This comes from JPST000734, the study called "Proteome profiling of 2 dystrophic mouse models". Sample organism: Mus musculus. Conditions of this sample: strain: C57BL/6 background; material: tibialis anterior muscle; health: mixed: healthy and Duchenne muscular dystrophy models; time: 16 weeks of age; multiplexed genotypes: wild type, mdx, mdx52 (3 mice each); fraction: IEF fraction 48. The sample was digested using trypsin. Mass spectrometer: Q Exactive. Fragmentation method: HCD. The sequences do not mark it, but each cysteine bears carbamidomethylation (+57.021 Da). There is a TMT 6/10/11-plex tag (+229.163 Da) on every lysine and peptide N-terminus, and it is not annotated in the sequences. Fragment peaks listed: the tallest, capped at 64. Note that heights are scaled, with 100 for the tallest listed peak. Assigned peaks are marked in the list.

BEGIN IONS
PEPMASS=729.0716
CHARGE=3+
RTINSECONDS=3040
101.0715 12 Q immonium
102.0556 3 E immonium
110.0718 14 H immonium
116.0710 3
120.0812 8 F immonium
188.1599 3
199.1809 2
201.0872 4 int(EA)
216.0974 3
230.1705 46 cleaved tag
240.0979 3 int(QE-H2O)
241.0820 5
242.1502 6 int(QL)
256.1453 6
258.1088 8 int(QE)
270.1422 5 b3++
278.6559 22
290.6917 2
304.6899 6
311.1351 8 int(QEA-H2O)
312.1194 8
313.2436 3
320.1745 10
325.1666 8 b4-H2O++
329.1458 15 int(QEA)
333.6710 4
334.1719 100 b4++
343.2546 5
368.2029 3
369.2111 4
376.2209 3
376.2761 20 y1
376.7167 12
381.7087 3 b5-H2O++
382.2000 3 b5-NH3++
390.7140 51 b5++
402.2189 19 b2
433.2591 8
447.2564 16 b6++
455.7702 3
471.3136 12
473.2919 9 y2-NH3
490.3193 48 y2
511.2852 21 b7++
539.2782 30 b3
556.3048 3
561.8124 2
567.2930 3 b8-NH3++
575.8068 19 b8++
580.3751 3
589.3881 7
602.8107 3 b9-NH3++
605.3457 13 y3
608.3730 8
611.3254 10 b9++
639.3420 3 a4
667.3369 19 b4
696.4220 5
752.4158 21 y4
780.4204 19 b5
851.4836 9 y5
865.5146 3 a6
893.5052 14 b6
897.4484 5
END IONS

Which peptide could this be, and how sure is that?
- GDHQLIQEALVFDNK, 99%

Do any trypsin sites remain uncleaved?
Count: 0.

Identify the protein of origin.
Alpha-actinin-2 (Actn2, Q9JI91), residues 697 to 711.

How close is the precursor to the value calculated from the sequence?
Using the theoretical m/z of 729.0721, one obtains an error of -0.7 ppm.